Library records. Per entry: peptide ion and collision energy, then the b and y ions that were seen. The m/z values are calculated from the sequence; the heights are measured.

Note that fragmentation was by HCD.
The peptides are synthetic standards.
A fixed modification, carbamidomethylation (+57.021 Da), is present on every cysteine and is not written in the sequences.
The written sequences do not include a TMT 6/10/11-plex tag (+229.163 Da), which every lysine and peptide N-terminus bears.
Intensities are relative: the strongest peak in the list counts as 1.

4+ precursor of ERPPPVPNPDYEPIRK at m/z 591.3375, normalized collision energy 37
<pre>
  248.18,"0.11" = y4³⁺
  258.16,"0.09" = b2²⁺
  266.69,"0.01" = y2²⁺
  306.69,"0.03" = b3²⁺
  355.21,"0.08" = b4²⁺
  359.21,"0.03" = b1
  371.76,"0.65" = y4²⁺
  376.28,"0.18" = y1
  403.74,"0.23" = b5²⁺
  416.24,"0.04" = y8³⁺
  436.28,"0.03" = y5²⁺
  453.27,"0.33" = b6²⁺
  486.60,"0.05" = y10³⁺
  501.80,"0.09" = b7²⁺
  515.31,"0.12" = b2
  517.81,"1.00" = y6²⁺
  558.82,"0.37" = b8²⁺
  575.33,"0.06" = y7²⁺
  584.33,"0.09" = y13³⁺
  607.35,"0.04" = b9²⁺
  612.37,"0.01" = b3
  616.68,"0.04" = y14³⁺
  623.85,"0.58" = y8²⁺
  663.02,"0.02" = b15³⁺
  664.86,"0.94" = b10²⁺
  668.71,"0.02" = y15³⁺
  680.87,"0.16" = y9²⁺
  729.40,"0.91" = y10²⁺
  742.51,"0.04" = y4
  746.39,"0.14" = b11²⁺
  778.94,"0.05" = y11²⁺
  806.47,"0.01" = b5
  810.91,"0.24" = b12²⁺
  827.46,"0.06" = y12²⁺
  859.44,"0.01" = b13²⁺
  875.99,"0.05" = y13²⁺
  905.54,"0.19" = b6
  924.51,"0.05" = y14²⁺
  1034.62,"0.02" = y6
  1116.64,"0.05" = b8
  1246.70,"0.04" = y8
  1457.80,"0.02" = y10
</pre>

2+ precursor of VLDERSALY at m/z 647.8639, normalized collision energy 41
<pre>
  182.08,"0.10" = y1
  295.17,"0.09" = y2
  329.24,"0.38" = b1
  421.75,"0.20" = b5²⁺
  442.32,"0.25" = b2
  465.27,"0.09" = b6²⁺
  500.78,"0.10" = b7²⁺
  557.35,"1.00" = b3
  609.34,"0.19" = y5
  686.39,"0.18" = b4
  738.38,"0.86" = y6
  853.41,"0.06" = y7
  929.53,"0.02" = b6
  966.49,"0.13" = y8
</pre>

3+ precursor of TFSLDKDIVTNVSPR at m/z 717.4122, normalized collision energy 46
<pre>
  175.12,"0.43" = y1
  272.17,"0.32" = y2
  331.22,"0.41" = b1
  359.20,"0.18" = y3
  458.27,"0.11" = y4
  478.29,"0.20" = b2
  565.32,"0.31" = b3
  572.32,"0.08" = y5
  575.85,"0.05" = b6²⁺
  633.36,"1.00" = b7²⁺
  673.36,"0.15" = y6
  678.40,"0.08" = b4
  679.40,"0.11" = y10²⁺
  689.90,"0.20" = b8²⁺
  739.44,"0.11" = b9²⁺
  772.43,"0.15" = y7
  789.96,"0.03" = b10²⁺
  793.43,"0.34" = b5
  846.98,"0.04" = b11²⁺
  885.52,"0.36" = y8
  1000.54,"0.12" = y9
</pre>

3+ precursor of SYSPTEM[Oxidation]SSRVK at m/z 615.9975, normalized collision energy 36
<pre>
  316.23,"0.09" = y3²⁺
  317.20,"0.45" = b1
  359.74,"0.55" = y4²⁺
  376.28,"0.91" = y1
  403.26,"0.36" = y5²⁺
  475.34,"0.73" = y2
  476.78,"0.36" = y6²⁺
  480.27,"0.36" = b2
  567.30,"1.00" = b3
  640.35,"0.27" = y9²⁺
  683.86,"0.18" = y10²⁺
  686.32,"0.18" = b10²⁺
  765.40,"0.64" = b5
  894.44,"1.00" = b6
</pre>

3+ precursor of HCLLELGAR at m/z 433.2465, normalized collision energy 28
<pre>
  175.12,"0.12" = y1
  184.12,"0.04" = b1²⁺
  208.63,"0.03" = y4²⁺
  246.16,"0.03" = y2
  264.13,"1.00" = b2²⁺
  303.18,"0.48" = y3
  320.68,"0.81" = b3²⁺
  329.70,"0.02" = y6²⁺
  367.23,"0.31" = b1
  377.22,"0.18" = b4²⁺
  416.26,"0.54" = y4
  441.74,"0.16" = b5²⁺
  498.28,"0.01" = b6²⁺
  527.26,"0.36" = b2
  545.30,"0.62" = y5
  640.34,"0.25" = b3
  658.39,"0.34" = y6
  753.43,"0.04" = b4
  771.47,"0.04" = y7
  882.47,"0.04" = b5
</pre>

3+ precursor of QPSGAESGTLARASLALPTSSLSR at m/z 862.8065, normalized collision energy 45
<pre>
  175.12,"0.62" = y1
  262.15,"0.14" = y2
  358.23,"1.00" = b1
  375.24,"0.07" = y3
  455.28,"0.04" = b2
  462.27,"0.08" = y4
  542.31,"0.08" = b3
  549.30,"0.11" = y5
  599.34,"0.19" = b4
  650.35,"0.08" = y6
  670.37,"0.22" = b5
  679.89,"0.02" = y13²⁺
  692.87,"0.02" = b12²⁺
  715.41,"0.02" = y14²⁺
  728.39,"0.03" = b13²⁺
  747.40,"0.50" = y7
  771.91,"0.07" = b14²⁺
  799.41,"0.24" = b6
  828.45,"0.11" = b15²⁺
  850.99,"0.03" = y17²⁺
  860.48,"0.15" = y8
  863.97,"0.21" = b16²⁺
  886.45,"0.08" = b7
  894.50,"0.08" = y18²⁺
  920.51,"0.07" = b17²⁺
  931.52,"0.18" = y9
  943.47,"0.13" = b8
  959.02,"0.02" = y19²⁺
  1023.05,"0.03" = y21²⁺
  1044.52,"0.16" = b9
  1066.57,"0.04" = y22²⁺
  1106.59,"0.07" = b21²⁺
  1115.10,"0.13" = y23²⁺
  1131.64,"0.19" = y11
  1157.60,"0.09" = b10
  1202.67,"0.25" = y12
  1206.65,"0.03" = b23²⁺
  1228.64,"0.04" = b11
  1455.78,"0.11" = b13
  1655.89,"0.02" = b15
</pre>

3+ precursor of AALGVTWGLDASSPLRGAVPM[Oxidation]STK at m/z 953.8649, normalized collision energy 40
<pre>
  301.21,"0.72" = b1
  372.24,"1.00" = b2
  376.28,"0.54" = y1
  404.73,"0.02" = y5²⁺
  477.32,"0.32" = y2
  485.33,"0.60" = b3
  542.35,"0.95" = b4
  564.36,"0.27" = y3
  641.42,"0.61" = b5
  701.41,"0.02" = y11²⁺
  742.47,"0.48" = b6
  788.44,"0.02" = y13²⁺
  808.44,"0.09" = y5
  823.96,"0.06" = y14²⁺
  913.01,"0.06" = b16²⁺
  928.55,"0.13" = b7
  977.04,"0.11" = b18²⁺
  978.55,"0.02" = y7
  985.57,"0.24" = b8
  1026.58,"0.11" = b19²⁺
  1098.65,"0.10" = b9
  1213.68,"0.36" = b10
  1284.71,"0.10" = b11
  1371.75,"0.07" = b12
  1458.78,"0.04" = b13
</pre>

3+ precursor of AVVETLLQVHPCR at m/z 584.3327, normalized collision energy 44
<pre>
  175.12,"0.30" = y1
  216.60,"0.02" = y3²⁺
  285.13,"0.07" = y4²⁺
  301.21,"0.38" = b1
  335.15,"0.09" = y2
  400.28,"0.78" = b2
  432.20,"0.79" = y3
  499.34,"0.68" = b3
  569.26,"0.30" = y4
  628.39,"1.00" = b4
  668.33,"0.25" = y5
  729.43,"0.88" = b5
  796.39,"0.22" = y6
  842.52,"0.27" = b6
  909.47,"0.16" = y7
  955.60,"0.09" = b7
  1022.56,"0.03" = y8
  1083.66,"0.02" = b8
  1123.60,"0.02" = y9
</pre>

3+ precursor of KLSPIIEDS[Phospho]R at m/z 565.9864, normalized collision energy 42
<pre>
  175.12,"0.39" = y1
  294.22,"0.34" = b1²⁺
  350.76,"0.39" = b2²⁺
  394.28,"1.00" = b3²⁺
  442.80,"0.10" = b4²⁺
  499.34,"0.67" = b5²⁺
  555.89,"0.15" = b6²⁺
  587.43,"0.13" = b1
  620.41,"0.11" = b7²⁺
  677.92,"0.09" = b8²⁺
  700.51,"0.05" = b2
  787.54,"0.05" = b3
</pre>